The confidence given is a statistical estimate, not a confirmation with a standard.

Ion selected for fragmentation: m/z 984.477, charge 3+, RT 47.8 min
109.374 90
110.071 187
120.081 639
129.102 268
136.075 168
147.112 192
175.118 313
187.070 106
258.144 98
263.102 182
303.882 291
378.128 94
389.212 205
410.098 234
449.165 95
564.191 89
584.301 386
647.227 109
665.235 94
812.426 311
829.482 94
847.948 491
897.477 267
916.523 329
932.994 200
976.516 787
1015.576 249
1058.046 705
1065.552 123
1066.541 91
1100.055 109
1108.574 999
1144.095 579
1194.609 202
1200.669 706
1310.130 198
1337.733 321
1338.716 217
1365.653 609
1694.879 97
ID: ADFDDTATYSAVATNAHGQVSTNAAVVVR
Reliability: very strong
Modifications: none | Calculated mass: 2950.4057 Da | Protein: Myomesin-2 (MYOM2, P54296) | Taxon: Homo sapiens | Precursor neutral mass: 2950.409 Da | Residues the ladder does not order: A1-D2, F3-D4, T14-A16, G18-Q19, T22-V28
Fragment matches: 110.071 = H immonium, 120.081 = F immonium, 136.075 = Y immonium, 175.118 = y_1, 187.070 = b_2, 258.144 = int SAV, 263.102 = int DF, 378.128 = int DFD, 449.165 = b_4, 564.191 = b_5, 647.227 = b_6-H2O, 665.235 = b_6, 812.426 = y_16++, 829.482 = y_8, 847.948 = y_17++, 897.477 = y_18++, 916.523 = y_9, 932.994 = y_19++, 976.516 = y_20++, 1015.576 = y_10, 1058.046 = y_21++, 1100.055 = y_22-NH3++, 1108.574 = y_22++, 1144.095 = y_23++, 1194.609 = y_24++, 1200.669 = y_12, 1337.733 = y_13, 1694.879 = y_17

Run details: The specimen is from Homo sapiens. Recorded for this sample: material: right atrium biopsy; clinical group: mitral valve regurgitation; fraction: 4. Proteolytic enzyme: trypsin. Note that the data were acquired on Q Exactive with HCD fragmentation.